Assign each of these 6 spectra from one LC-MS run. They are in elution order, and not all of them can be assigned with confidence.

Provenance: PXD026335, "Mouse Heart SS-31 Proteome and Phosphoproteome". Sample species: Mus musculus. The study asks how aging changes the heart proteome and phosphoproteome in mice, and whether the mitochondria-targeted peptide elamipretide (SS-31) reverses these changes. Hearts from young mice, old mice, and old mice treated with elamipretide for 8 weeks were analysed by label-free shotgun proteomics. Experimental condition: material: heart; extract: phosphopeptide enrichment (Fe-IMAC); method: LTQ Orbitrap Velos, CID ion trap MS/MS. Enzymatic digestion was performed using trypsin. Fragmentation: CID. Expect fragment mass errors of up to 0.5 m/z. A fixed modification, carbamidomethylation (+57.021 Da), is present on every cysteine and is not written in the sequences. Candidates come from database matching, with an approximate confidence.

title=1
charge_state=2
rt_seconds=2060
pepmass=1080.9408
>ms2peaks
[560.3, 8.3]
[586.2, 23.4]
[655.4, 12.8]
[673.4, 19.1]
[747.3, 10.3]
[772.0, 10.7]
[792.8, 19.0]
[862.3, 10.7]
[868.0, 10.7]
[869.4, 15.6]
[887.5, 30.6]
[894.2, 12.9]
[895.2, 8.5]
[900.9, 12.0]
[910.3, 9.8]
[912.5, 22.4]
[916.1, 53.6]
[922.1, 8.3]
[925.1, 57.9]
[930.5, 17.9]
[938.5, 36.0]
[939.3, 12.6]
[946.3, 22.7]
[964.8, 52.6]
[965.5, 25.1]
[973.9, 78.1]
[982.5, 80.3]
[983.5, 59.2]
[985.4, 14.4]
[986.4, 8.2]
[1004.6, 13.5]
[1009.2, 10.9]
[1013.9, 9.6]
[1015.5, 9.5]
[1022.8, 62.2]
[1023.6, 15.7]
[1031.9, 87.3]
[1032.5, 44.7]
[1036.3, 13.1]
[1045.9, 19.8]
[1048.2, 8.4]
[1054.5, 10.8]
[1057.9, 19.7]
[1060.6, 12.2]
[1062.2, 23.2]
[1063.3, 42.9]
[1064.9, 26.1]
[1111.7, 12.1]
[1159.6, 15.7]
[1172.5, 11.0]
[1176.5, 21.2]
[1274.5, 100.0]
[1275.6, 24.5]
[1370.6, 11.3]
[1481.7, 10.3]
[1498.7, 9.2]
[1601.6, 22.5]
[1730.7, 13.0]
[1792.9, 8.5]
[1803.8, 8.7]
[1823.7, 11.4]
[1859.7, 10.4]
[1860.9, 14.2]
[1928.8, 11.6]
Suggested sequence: AAQS(ph)PQQHSSGDPTEEESPV (99%)
Error: +1.2 ppm
Cleavages seen: 9 of 19
From protein: Monocarboxylate transporter 1 (Slc16a1, P53986)
Precursor neutral mass: 2159.867 Da
Assignments: 560.3 = y5, 869.4 = y8-H2O, 887.5 = y8, 910.3 = b8-H2O, 925.1 = b18-H3PO4^2, 930.5 = b17^2, 1004.6 = b10-H3PO4, 1015.5 = b9, 1022.8 = b19^2, 1031.9 = p-H3PO4^2, 1159.6 = b11, 1176.5 = b12-H3PO4, 1274.5 = b12, 1275.6 = b12+i, 1370.6 = y13, 1481.7 = y14-NH3, 1498.7 = y14, 1601.6 = b15, 1730.7 = b16, 1792.9 = y17-H3PO4, 1859.7 = b17, 1860.9 = b17+i, 1928.8 = b18-H2O

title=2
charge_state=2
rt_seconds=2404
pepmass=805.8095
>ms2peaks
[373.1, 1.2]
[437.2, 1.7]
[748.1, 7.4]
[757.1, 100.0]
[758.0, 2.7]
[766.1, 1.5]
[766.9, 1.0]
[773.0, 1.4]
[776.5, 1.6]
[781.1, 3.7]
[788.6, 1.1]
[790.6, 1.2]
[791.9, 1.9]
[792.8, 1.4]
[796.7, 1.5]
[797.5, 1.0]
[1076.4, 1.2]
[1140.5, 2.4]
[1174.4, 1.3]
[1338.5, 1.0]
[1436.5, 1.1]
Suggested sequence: RFS(ph)SGGEEEDFDR (85%); alternatively RFSS(ph)GGEEEDFDR (5%)
Same sequence; the site is what is uncertain.
Error: -0.1 ppm
Cleavages seen: 2 of 12
From protein: Actin-binding LIM protein 3 (Ablim3, Q69ZX8)
Precursor neutral mass: 1609.604 Da
Assignments (top candidate): 373.1 = b3-H3PO4, 437.2 = y3, 757.1 = p-H3PO4^2, 1076.4 = b10-H3PO4, 1140.5 = y10, 1174.4 = b10, 1338.5 = b12-H3PO4

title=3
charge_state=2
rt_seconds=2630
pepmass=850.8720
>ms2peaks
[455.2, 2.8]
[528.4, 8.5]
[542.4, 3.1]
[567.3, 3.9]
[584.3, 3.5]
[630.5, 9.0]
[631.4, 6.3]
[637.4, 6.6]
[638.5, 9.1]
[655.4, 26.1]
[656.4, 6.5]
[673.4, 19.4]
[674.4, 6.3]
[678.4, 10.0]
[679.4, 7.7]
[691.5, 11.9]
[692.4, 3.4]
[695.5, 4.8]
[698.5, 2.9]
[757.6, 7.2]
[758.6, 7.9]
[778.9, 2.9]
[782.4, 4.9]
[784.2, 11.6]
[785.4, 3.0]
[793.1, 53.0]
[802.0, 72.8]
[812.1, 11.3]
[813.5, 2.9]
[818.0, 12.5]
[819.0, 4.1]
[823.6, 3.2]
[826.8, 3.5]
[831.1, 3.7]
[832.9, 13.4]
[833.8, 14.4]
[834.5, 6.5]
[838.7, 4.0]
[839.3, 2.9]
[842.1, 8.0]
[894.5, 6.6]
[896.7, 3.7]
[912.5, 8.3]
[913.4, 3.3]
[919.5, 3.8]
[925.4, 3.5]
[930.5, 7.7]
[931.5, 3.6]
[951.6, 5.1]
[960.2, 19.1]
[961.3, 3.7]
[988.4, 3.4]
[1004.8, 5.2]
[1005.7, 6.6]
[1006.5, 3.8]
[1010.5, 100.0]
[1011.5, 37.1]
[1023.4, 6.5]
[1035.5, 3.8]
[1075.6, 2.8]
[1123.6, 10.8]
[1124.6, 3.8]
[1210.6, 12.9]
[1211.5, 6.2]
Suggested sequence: GSSSTASLPMSS(ph)PQQR (98%)
Error: +3.4 ppm
Cleavages seen: 7 of 15
From protein: Popeye domain-containing protein 1 (Popdc1, Q9ES83)
Precursor neutral mass: 1699.729 Da
Assignments: 528.4 = y4, 673.4 = b8-H2O, 674.4 = b8-H2O+i, 678.4 = y5-NH3, 691.5 = b8, 692.4 = b8+i, 695.5 = y5, 782.4 = y6, 802.0 = p-H3PO4^2, 842.1 = p-H2O^2, 912.5 = y8-H3PO4, 913.4 = y7, 919.5 = b10, 1010.5 = y8, 1011.5 = y8+i, 1075.6 = b12-H3PO4, 1123.6 = y9, 1124.6 = y9+i, 1210.6 = y10, 1211.5 = y10+i

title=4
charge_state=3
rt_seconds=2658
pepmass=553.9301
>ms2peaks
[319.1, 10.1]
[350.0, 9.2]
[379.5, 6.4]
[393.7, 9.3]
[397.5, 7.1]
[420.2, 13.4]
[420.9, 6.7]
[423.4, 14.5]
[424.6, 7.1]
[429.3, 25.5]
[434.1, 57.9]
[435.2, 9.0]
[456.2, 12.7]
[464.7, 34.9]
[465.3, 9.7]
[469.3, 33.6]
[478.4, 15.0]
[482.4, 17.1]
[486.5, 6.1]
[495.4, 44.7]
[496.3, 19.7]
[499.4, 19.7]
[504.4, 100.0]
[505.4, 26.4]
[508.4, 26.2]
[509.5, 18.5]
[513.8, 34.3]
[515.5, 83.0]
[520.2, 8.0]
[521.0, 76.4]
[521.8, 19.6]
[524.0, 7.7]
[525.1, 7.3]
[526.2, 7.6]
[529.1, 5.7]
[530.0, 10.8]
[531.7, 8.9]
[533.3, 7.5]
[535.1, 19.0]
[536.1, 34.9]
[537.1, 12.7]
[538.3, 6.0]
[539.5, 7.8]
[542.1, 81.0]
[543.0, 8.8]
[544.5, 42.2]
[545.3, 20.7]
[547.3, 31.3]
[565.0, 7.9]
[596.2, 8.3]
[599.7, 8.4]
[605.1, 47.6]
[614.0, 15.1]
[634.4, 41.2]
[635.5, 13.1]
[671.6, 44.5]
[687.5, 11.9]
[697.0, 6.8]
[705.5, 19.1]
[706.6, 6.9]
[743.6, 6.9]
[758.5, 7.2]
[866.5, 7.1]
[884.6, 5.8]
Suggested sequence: S(ph)RTASLTSAASIDGSR (40%); alternatively SRTAS(ph)LTSAASIDGSR (35%); alternatively SRT(ph)ASLTSAASIDGSR (15%)
Same sequence; the site is what is uncertain.
From protein: Protein NDRG2 (Ndrg2, Q9QYG0)
Precursor neutral mass: 1658.768 Da
Assignments (top candidate): 319.1 = y3, 393.7 = b8-H3PO4^2, 429.3 = b9-H3PO4^2, 434.1 = y4, 435.2 = y4+i, 464.7 = b10-H3PO4^2, 478.4 = b9^2, 508.4 = b11-H3PO4^2, 513.8 = b10^2, 539.5 = y11^2, 547.3 = y5, 565.0 = b12-H3PO4^2, 614.0 = b12^2, 634.4 = y6, 635.5 = y6+i, 671.6 = b13^2, 687.5 = y7-H2O, 705.5 = y7, 706.6 = y7+i, 743.6 = b15^2, 866.5 = b8-H2O, 884.6 = b8

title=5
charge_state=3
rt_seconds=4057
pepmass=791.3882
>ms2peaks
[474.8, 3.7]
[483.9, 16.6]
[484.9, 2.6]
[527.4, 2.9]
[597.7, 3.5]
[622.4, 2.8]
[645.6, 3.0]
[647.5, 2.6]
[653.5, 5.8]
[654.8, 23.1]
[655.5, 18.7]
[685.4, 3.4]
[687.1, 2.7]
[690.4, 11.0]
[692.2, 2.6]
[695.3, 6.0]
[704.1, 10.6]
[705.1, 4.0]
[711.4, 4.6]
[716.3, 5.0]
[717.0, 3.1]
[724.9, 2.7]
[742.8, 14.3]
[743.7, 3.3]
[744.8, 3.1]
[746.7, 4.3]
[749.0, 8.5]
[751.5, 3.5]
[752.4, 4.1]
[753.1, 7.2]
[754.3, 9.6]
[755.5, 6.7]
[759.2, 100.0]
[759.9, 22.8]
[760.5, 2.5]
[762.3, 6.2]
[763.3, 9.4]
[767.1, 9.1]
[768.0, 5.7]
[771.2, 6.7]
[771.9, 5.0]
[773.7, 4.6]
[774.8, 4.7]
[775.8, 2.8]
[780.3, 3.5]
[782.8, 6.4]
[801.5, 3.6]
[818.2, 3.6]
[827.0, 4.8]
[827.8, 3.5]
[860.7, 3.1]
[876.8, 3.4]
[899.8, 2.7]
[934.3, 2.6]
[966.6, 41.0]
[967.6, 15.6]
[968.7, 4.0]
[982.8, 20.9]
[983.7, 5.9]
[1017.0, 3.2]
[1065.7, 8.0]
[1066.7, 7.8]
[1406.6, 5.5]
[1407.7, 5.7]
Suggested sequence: GAIS(ph)PDVESQDKVPDTPPAQLK (99%)
Error: +5.0 ppm
Cleavages seen: 9 of 21
From protein: FH1/FH2 domain-containing protein 3 (Fhod3, Q76LL6)
Precursor neutral mass: 2371.143 Da
Assignments: 483.9 = y9^2 or b10-H3PO4^2, 622.4 = b7-H3PO4, 653.5 = y6, 704.1 = b13^2, 749.0 = y20^3, 751.5 = b8-H3PO4, 752.4 = b14^2, 754.3 = y7 or y14-NH3^2, 759.2 = p-H3PO4^3, 827.0 = y15^2, 876.8 = y16^2, 934.3 = y17^2, 966.6 = y9, 967.6 = y9+i, 982.8 = y18^2, 1065.7 = y10, 1406.6 = b13, 1407.7 = b13+i

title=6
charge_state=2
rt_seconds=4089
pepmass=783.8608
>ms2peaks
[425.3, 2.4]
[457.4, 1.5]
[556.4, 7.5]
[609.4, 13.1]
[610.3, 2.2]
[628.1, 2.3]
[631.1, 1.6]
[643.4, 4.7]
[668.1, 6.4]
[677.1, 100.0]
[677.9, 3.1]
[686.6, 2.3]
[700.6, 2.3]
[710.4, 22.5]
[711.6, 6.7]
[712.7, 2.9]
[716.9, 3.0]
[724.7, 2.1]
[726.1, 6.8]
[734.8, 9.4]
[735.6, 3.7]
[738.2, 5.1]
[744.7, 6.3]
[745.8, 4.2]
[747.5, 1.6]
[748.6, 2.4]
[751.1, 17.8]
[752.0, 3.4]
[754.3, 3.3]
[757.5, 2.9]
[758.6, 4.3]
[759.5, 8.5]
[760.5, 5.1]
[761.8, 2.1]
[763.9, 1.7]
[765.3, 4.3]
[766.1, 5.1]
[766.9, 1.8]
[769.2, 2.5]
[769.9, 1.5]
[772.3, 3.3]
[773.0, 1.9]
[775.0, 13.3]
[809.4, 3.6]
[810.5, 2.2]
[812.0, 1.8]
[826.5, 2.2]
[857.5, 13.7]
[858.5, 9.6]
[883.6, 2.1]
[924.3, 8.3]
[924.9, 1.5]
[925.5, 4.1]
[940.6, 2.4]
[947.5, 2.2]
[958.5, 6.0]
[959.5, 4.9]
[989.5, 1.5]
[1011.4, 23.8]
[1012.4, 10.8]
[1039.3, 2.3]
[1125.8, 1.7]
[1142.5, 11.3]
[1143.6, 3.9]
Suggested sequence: VDPIMSDVTPTS(ph)PK (90%); alternatively VDPIMSDVTPT(ph)SPK (10%)
Same sequence; the site is what is uncertain.
Error: +1.4 ppm
Cleavages seen: 7 of 13
From protein: Nascent polypeptide-associated complex subunit alpha, muscle-specific form (Naca, P70670)
Precursor neutral mass: 1565.707 Da
Assignments (top candidate): 425.3 = b4, 556.4 = b5, 609.4 = y5, 610.3 = y5+i, 643.4 = b6, 677.1 = y12^2, 710.4 = y6, 775.0 = p-H2O^2, 809.4 = y7, 810.5 = y7+i, 826.5 = y8-H3PO4, 857.5 = b8, 858.5 = b8+i, 924.3 = y8, 940.6 = b9-H2O, 958.5 = b9, 1011.4 = y9, 1012.4 = y9+i, 1142.5 = y10, 1143.6 = y10+i